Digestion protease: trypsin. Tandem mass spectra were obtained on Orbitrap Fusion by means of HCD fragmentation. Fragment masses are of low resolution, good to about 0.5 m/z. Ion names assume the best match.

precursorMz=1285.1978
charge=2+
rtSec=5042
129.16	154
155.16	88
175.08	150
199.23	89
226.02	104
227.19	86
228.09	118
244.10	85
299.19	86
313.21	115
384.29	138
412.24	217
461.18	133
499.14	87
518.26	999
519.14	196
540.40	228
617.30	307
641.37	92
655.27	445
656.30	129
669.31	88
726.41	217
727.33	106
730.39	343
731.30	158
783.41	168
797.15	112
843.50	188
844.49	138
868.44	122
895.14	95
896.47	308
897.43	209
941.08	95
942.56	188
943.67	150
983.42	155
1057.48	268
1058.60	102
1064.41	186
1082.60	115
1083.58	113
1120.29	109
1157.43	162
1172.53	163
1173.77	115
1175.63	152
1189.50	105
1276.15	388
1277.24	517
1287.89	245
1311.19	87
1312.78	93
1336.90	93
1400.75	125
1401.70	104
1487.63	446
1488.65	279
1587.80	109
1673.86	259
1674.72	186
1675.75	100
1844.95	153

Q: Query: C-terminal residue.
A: The residue is arginine (R).

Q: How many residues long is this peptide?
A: The peptide is 25 residues long.

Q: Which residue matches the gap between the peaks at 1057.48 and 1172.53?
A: The observed gap, 115.05, agrees with the residue mass of aspartate (D), 115.03.

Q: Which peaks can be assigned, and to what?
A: 518.26 [y5], 1487.63 [y14], 655.27 [b6], 1276.15 [precursor-H2O^2+], 730.39 [y7], 896.47 [b9], 617.30 [y6], 1488.65 [y14 isotope], 1057.48 [y10], 1673.86 [y16], 540.40 [b5], 726.41 [b7], 412.24 [b4], 897.43 [b9 isotope], 519.14 [y5 isotope], 843.50 [y8], 942.56 [y9], 1674.72 [y16 isotope], 783.41 [b8], 1172.53 [y11], 731.30 [y7 isotope], 983.42 [b10], 175.08 [y1], 384.29 [a4], 461.18 [y4], 656.30 [b6 isotope], 1400.75 [y13], 868.44 [a9], 228.09 [b2], 1082.60 [b11], 727.33 [b7 isotope], 1401.70 [y13 isotope], 1058.60 [y10 isotope], 299.19 [b3]

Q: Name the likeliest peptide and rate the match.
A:
1. KVALQDAGLSVSDIDDVILVGGQTR	0.99

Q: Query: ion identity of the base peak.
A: m/z 518.26 is labelled y5, which refers to the last 5 residues (GGQTR), charge 1+.

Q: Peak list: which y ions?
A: y1, y4, y5, y6, y7, y8, y9, y10, y11, y13, y14 and y16.

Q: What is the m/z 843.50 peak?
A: m/z 843.50 is assigned as y8, that is, the last 8 residues (ILVGGQTR), charge 1+.

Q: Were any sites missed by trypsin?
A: The chain stayed uncut after K1, which makes 1.